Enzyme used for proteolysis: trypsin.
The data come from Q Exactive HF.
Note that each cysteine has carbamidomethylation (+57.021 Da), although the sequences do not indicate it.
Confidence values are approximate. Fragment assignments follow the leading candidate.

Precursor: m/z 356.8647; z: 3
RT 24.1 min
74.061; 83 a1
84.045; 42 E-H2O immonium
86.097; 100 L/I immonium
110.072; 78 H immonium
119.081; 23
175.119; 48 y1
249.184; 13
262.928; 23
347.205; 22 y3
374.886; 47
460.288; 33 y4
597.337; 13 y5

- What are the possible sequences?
  TQLEHLTAR
Reliability: 0.98